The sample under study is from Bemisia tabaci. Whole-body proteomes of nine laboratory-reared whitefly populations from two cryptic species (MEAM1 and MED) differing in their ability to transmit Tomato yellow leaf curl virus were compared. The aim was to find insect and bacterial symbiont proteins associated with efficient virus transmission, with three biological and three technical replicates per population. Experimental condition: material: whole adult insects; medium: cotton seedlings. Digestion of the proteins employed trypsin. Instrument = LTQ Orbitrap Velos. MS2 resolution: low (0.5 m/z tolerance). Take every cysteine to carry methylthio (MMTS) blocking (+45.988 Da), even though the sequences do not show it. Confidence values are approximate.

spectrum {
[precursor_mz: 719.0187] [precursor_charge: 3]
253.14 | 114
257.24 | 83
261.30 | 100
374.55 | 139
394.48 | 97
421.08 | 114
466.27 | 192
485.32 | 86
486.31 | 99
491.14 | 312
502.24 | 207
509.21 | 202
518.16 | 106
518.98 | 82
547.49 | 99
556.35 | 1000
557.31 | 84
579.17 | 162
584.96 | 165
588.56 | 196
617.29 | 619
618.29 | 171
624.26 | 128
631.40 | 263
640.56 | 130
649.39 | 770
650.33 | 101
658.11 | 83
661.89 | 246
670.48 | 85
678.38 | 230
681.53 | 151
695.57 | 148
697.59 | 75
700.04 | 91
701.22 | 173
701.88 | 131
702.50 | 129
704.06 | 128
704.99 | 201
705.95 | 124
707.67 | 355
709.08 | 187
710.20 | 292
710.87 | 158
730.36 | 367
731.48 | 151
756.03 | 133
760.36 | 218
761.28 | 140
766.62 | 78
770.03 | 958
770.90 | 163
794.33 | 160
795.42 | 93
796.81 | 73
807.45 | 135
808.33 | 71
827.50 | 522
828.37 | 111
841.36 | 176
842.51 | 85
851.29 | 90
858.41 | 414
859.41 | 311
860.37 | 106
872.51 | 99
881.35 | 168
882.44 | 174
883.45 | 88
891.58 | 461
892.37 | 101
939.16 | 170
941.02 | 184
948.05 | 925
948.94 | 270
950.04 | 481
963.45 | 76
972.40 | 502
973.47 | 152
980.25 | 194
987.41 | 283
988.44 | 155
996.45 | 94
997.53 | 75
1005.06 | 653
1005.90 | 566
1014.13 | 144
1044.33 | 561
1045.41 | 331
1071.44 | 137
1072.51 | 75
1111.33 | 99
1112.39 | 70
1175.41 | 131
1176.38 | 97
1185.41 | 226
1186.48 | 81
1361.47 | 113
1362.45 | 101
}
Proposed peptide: KKHN[Deamidated]DAVGEMGEQIDQLNK (prob. 95%)
Modified residues: deamidation on N4
Elemental formula: C89H147N27O33S
Calculated mass: 2154.0375 Da
Mass error: -1.5 ppm
Protein's organism: Bemisia tabaci
Neutral mass: 2154.034 Da
Marked peaks: 257.24 (b2) | 491.14 (b9^2 or b4-18) | 502.24 (y4) | 509.21 (b4) | 556.35 (b10^2) | 584.96 (b11^2) | 617.29 (y5) | 618.29 (y5 13C) | 624.26 (b5) | 649.39 (b12^2) | 681.53 (y12^2) | 730.36 (y6) | 731.48 (y6 13C) | 766.62 (y14^2) | 770.03 (b14^2) | 794.33 (b7) | 795.42 (b7 13C) | 827.50 (b15^2) | 841.36 (y7-17) | 842.51 (y7-17 13C) | 851.29 (b8) | 858.41 (y7) | 881.35 (y16^2) | 891.58 (b16^2) | 948.05 (b17^2) | 950.04 (y17^2) | 963.45 (b9-17) | 987.41 (y8) | 988.44 (y8 13C) | 1005.06 (b18^2) | 1014.13 (y18^2)